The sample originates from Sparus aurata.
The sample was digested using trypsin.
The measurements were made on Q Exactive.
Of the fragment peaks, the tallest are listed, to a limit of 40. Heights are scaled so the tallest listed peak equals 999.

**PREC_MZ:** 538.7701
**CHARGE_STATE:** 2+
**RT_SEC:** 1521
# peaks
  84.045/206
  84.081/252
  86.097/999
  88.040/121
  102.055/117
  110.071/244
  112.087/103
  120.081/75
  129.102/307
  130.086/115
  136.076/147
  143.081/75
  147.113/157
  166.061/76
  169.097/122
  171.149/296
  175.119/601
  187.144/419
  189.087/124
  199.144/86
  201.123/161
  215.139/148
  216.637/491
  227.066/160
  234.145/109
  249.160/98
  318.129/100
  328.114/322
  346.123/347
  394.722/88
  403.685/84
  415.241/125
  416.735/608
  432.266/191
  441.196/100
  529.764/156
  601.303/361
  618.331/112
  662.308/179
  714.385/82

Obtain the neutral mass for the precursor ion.
Neutral mass: 1075.526 Da; formula: (m/z − 1.00728) × 2.

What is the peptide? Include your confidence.
1. [Acetyl]-SDTIADTRR: 0.99

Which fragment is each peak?
86.097 immonium L/I, 416.735 y7^2, 175.119 y1, 187.144 internal TI-28, 601.303 y5-17, 346.123 b3, 328.114 b3-18, 432.266 y3, 227.066 b2-18, 529.764 prec-18^2, 215.139 internal TI, 415.241 y3-17, 88.040 immonium D, 102.055 a1, 618.331 y5, 112.087 immonium R-17, 441.196 b4-18, 318.129 a3, 714.385 y6-17

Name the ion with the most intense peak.
The signal at m/z 86.097 is annotated immonium L/I: the immonium ion of leucine or isoleucine.

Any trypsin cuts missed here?
Missed cleavages: 1; C-terminal to R8.